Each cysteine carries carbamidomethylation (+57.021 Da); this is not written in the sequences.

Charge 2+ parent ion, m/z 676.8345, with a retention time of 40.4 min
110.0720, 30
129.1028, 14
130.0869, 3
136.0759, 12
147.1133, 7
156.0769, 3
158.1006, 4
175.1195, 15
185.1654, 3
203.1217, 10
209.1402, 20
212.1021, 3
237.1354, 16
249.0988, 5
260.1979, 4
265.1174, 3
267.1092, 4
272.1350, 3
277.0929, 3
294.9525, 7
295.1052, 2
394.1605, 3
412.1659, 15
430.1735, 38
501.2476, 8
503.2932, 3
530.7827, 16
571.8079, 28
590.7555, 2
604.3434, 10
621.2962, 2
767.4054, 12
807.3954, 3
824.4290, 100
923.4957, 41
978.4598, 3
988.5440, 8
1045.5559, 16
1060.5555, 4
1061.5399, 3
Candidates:
1. YEHVGYTTLNR (high, 99%)
Molecular formula: C60H89N17O19
Error: +1.8 ppm
From protein: N-chimaerin (CHN1, P15882)
Protein positions: 143-153
Measured neutral mass: 1351.654 Da
Residues whose order the peaks leave open: Y1-E2, T8-N10
Annotated peaks:
y1: 175.12
y4: 503.29
y5: 604.34
y6: 767.41
y7: 824.43
y8: 923.50
y9: 1060.56
y9^2: 530.78
b3: 430.17
y2-NH3: 272.14
y7-NH3: 807.40
b3-H2O: 412.17
a2: 265.12
internal HV-CO: 209.14
internal HV: 237.14
internal EH-H2O: 249.10
internal EH: 267.11
H immonium: 110.07
Y immonium: 136.08

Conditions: The sample analysed here came from Homo sapiens. Fragmentation = HCD.